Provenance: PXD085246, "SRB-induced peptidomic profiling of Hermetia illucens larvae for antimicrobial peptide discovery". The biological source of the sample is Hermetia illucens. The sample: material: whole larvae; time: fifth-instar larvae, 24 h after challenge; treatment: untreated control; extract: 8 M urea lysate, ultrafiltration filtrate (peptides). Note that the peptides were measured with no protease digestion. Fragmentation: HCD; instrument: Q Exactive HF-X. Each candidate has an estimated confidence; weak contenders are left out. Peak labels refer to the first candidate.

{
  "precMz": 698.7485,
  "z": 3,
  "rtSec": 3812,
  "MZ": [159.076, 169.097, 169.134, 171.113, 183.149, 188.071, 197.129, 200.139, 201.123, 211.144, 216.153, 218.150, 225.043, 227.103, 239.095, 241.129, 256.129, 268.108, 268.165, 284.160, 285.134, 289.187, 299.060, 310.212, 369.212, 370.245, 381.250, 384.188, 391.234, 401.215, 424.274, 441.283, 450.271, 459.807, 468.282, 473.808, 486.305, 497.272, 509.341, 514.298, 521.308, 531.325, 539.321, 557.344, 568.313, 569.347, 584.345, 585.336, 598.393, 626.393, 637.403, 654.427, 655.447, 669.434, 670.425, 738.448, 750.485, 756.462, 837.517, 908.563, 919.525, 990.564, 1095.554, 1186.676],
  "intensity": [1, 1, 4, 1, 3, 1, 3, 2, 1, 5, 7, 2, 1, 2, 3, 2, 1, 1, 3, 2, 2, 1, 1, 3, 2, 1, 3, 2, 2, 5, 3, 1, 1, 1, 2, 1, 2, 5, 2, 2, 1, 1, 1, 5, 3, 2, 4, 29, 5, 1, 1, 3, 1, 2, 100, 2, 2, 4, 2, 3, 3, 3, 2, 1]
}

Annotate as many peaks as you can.
y2+ (218.150); y3+ (289.187); y6+ (598.393); y7+ (669.434); y8+ (756.462); y9+ (919.525); y10+ (990.564); y12+ (1186.676); b2+ (159.076); b3+ (256.129); b4+ (369.212); b5+ (468.282); b6+ (539.321); b8+ (738.448); b9+ (837.517); b10+ (908.563); y2-H2O+ (200.139); y2-NH3+ (201.123); y4-H2O+ (370.245); y12-NH3++ (585.336); b5-H2O+ (450.271); b6-H2O+ (521.308); int VAP (268.165); int PLV (310.212); int APLV (381.250); int PLVAK (509.341)

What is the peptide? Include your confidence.
SAPLVAKAVAPVAYSAPLVAKA (confidence 99%)

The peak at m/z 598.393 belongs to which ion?
The peak at m/z 598.393 is y6+: the last 6 residues (PLVAKA), charge 1+.

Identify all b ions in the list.
b2, b3, b4, b5, b6, b8, b9 and b10.